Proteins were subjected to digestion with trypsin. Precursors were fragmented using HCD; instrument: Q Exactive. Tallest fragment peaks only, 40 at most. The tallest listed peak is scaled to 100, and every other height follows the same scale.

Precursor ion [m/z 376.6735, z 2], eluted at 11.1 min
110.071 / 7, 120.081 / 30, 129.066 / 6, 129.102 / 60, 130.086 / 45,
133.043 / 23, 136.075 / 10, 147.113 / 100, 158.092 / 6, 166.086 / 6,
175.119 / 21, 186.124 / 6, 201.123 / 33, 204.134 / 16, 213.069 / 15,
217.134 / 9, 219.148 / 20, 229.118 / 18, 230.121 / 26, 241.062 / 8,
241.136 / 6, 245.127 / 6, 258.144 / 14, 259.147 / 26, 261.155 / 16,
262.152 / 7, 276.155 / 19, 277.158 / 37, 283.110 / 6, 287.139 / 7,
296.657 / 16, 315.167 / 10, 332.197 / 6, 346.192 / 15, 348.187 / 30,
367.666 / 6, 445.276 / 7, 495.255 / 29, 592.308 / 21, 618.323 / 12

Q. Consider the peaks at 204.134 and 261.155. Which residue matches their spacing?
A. The match is glycine (G): gap 57.021, residue mass 57.021.

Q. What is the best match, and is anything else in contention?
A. C(+57.02)PFSGGK (confidence 99%)

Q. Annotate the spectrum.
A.
120.081: immonium F
129.102: y_1-H2O
130.086: y_1-NH3
133.043: a_1
147.113: y_1
166.086: y_4-NH3++
186.124: y_2-H2O
204.134: y_2
217.134: internal-PF-CO
245.127: internal-PF
261.155: y_3
296.657: y_6++
348.187: y_4
367.666: precursor-H2O++
495.255: y_5
592.308: y_6

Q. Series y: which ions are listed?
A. y1, y2, y3, y4, y5 and y6.

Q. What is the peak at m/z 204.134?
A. The ion observed at m/z 204.134 is y_2. It represents the last 2 residues (GK), charge 1+.

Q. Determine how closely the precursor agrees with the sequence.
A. Calc. m/z 376.6734, error +0.2 ppm.